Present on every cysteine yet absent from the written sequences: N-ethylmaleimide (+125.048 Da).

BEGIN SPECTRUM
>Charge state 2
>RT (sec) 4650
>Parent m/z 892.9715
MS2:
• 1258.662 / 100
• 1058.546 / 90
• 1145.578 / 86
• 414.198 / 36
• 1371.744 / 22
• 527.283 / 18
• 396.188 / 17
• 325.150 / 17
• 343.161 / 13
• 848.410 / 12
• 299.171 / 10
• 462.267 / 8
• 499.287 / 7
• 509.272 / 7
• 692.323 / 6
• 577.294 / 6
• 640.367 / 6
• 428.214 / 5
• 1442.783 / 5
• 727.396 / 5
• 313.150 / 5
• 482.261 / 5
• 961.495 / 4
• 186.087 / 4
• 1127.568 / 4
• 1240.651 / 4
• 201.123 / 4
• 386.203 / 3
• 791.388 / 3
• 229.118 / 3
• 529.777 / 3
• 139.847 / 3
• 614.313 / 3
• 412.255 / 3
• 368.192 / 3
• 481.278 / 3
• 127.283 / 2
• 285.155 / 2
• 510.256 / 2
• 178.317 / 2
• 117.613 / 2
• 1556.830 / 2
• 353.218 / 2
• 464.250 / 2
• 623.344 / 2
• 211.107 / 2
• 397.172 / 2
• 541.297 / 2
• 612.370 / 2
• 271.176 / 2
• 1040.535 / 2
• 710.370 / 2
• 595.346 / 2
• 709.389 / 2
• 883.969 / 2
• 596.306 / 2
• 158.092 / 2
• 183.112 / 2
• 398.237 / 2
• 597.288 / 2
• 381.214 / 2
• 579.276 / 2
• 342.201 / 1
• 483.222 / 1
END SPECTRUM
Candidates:
#1 EVNAILSPLGVDDSLSR	99%
Theoretical neutral mass: 1783.9316 Da | Backbone bonds with an ion: 12 of 16 | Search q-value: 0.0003 | Order taken from the database: E1-V2, S14-R17
Peaks accounted for: y4 462.267, y5 577.294, y6 692.323, y7 791.388, y8 848.410, y9 961.495, y10 1058.546, y10^2 529.777, y11 1145.578, y12 1258.662, y13 1371.744, y14 1442.783, y15 1556.830, b2 229.118, b3 343.161, b4 414.198, b5 527.283, b6 640.367, b7 727.396, y1-NH3 158.092, y10-H2O 1040.535, y11-H2O 1127.568, y12-H2O 1240.651, b2-H2O 211.107, b3-H2O 325.150, b4-H2O 396.188, b4-NH3 397.172, b5-H2O 509.272, b5-NH3 510.256, b6-NH3 623.344, b7-H2O 709.389, b7-NH3 710.370, a2 201.123, a4 386.203, a5 499.287, a6 612.370, parent-H2O^2 883.969, int NA 186.087, int VNA 285.155, int NAI 299.171, int VNAI 398.237, int NAIL 412.255, int PLGVD 482.261, int PLGVDD 597.288

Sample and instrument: Organisms in this study: Yarrowia lipolytica and Rhodotorula toruloides. Recorded for this sample: strain: IFO0880; material: cells; method: label-free data-dependent acquisition, Orbitrap Fusion Lumos. Protease for the digest: trypsin. Fragmented using HCD.